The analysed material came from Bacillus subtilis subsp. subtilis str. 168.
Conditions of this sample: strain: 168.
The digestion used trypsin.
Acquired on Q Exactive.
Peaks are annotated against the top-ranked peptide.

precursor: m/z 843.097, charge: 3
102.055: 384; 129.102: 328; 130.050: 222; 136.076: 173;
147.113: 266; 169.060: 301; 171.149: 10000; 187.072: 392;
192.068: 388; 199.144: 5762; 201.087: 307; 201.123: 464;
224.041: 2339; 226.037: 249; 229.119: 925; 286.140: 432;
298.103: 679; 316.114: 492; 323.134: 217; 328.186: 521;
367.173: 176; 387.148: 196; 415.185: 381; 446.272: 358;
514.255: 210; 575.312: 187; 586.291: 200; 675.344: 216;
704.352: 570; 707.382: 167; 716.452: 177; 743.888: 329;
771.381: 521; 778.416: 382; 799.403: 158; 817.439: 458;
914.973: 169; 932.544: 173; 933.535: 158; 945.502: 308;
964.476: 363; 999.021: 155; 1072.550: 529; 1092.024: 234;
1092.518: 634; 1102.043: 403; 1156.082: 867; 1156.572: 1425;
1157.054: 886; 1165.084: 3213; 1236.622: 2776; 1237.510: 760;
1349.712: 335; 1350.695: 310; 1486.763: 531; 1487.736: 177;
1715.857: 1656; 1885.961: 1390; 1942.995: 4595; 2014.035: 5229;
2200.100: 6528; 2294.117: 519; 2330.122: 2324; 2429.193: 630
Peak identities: 147.113: y1 +K | 446.272: y4 +NGK | 575.312: y5 +E | 704.352: y6 +E | 817.439: y7 +I | 945.502: y8 +Q | 1236.622: y11 +GAY | 1349.712: y12 +I | 1486.763: y13 +H | 743.888: y13²⁺ | 1715.857: y15 +TQ | 914.973: y16²⁺ +I | 1885.961: y17 +G | 1942.995: y18 +G | 2014.035: y19 +A | 2200.100: y21 +GE | 1165.084: y22²⁺ +E | 199.144: b2 +VV | 328.186: b3 +E | 514.255: b5 +GE | 129.102: y1-H2O | 799.403: y14-NH3²⁺ | 999.021: y19-NH3²⁺ | 1092.024: y21-NH3²⁺ | 1156.082: y22-H2O²⁺ | 1156.572: y22-NH3²⁺ | 171.149: a2 | 169.060: EG-H2O internal | 187.072: EG internal | 201.087: EA internal | 201.123: VE-CO internal | 229.119: VE internal | 286.140: VEG internal | 298.103: EGE-H2O internal | 316.114: EGE internal | 367.173: TQH internal | 387.148: EGEA internal | 415.185: VEGE internal | 102.055: imm E | 136.076: imm Y
Sequence: VVEGEAGGITQHIGAYQIEENGKK
Assignment confidence: 0.99
Formula: C109H175N31O38; Cleavages seen: 16 of 23; Taxon: Bacillus subtilis; Order not fixed by the main ion series: G4-E5, T10-Q11, G14-Y16, N21-K23